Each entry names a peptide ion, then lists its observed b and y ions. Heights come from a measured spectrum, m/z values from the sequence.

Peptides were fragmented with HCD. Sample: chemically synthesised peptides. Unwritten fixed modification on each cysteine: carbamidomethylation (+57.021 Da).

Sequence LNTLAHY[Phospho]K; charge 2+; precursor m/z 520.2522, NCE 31
147.113,40 (y1+)
228.134,579 (b2+)
299.623,40 (y4++)
329.182,320 (b3+)
356.165,30 (y5++)
390.142,430 (y2+)
406.689,230 (y6++)
442.266,10 (b4+)
463.710,450 (y7++)
527.201,559 (y3+)
598.238,999 (y4+)
650.362,30 (b6+)
711.323,539 (y5+)
812.370,859 (y6+)
893.392,30 (b7+)
926.413,260 (y7+)

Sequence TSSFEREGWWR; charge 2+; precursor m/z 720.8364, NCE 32
175.119,999 (y1+)
189.087,260 (b2+)
276.119,50 (b3+)
361.198,150 (y2+)
445.225,539 (y6++)
509.746,50 (y7++)
547.278,70 (y3+)
583.281,160 (y8++)
604.299,500 (y4+)
626.797,120 (y9++)
670.313,70 (y10++)
708.331,110 (b6+)
733.342,300 (y5+)
837.374,170 (b7+)
894.395,80 (b8+)
1080.474,320 (b9+)
1266.554,250 (b10+)

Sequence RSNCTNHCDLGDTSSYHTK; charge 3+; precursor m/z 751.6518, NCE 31
248.160,230 (y2+)
385.219,154 (y3+)
435.685,307 (b7++)
515.701,256 (b8++)
573.214,999 (b9++)
629.756,359 (b10++)
635.315,77 (y5+)
658.267,102 (b11++)
692.296,26 (y12++)
715.780,282 (b12++)
722.347,26 (y6+)
733.305,384 (b6+)
760.825,154 (y13++)
766.304,51 (b13++)
809.820,26 (b14++)
823.394,205 (y7+)
853.336,128 (b15++)
870.364,230 (b7+)
934.868,128 (b16++)
938.421,77 (y8+)
995.443,435 (y9+)
1003.397,102 (b17++)
1108.527,179 (y10+)
1223.554,154 (y11+)
1383.584,51 (y12+)

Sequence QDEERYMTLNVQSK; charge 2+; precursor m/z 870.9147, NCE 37
147.113,589 (y1+)
234.145,999 (y2+)
244.093,120 (b2+)
362.203,310 (y3+)
461.272,200 (y4+)
527.219,250 (b8++)
658.279,160 (b5+)
688.399,130 (y6+)
821.342,130 (b6+)
952.383,390 (b7+)
1053.431,480 (b8+)
1166.515,480 (b9+)
1280.558,889 (b10+)
1379.626,250 (b11+)

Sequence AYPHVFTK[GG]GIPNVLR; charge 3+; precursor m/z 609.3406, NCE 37
175.119,120 (y1+)
288.203,30 (y2+)
299.687,100 (y5++)
387.271,40 (y3+)
469.219,50 (b4+)
501.314,100 (y4+)
568.288,70 (b5+)
598.367,999 (y5+)
711.451,40 (y6+)
715.356,40 (b6+)
768.473,190 (y7+)
796.457,20 (y13++)
816.404,10 (b7+)
1010.611,20 (y8+)
1058.542,10 (b8+)
1111.658,20 (y9+)
1115.563,20 (b9+)
1258.727,80 (y10+)
1357.795,30 (y11+)

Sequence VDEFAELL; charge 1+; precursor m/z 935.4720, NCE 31
132.102,70 (y1+)
215.103,410 (b2+)
245.186,220 (y2+)
344.145,999 (b3+)
491.214,200 (b4+)
562.251,300 (b5+)
691.293,340 (b6+)
804.377,60 (b7+)

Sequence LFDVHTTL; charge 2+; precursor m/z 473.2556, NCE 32
132.102,220 (y1+)
261.160,300 (b2+)
306.661,30 (b5++)
334.197,70 (y3+)
376.187,170 (b3+)
416.714,30 (y7++)
471.256,919 (y4+)
570.325,390 (y5+)
612.314,70 (b5+)
685.352,999 (y6+)
713.362,30 (b6+)
814.409,509 (b7+)
832.420,769 (y7+)

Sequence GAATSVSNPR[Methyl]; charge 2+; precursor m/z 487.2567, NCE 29
129.066,220 (b2+)
189.135,20 (y1+)
200.103,220 (b3+)
286.187,140 (y2+)
293.669,20 (y5++)
301.151,130 (b4+)
337.185,20 (y6++)
387.709,50 (y7++)
388.183,30 (b5+)
400.230,120 (y3+)
423.227,20 (y8++)
487.262,929 (y4+)
586.331,549 (y5+)
673.363,999 (y6+)
774.410,500 (y7+)
845.448,130 (y8+)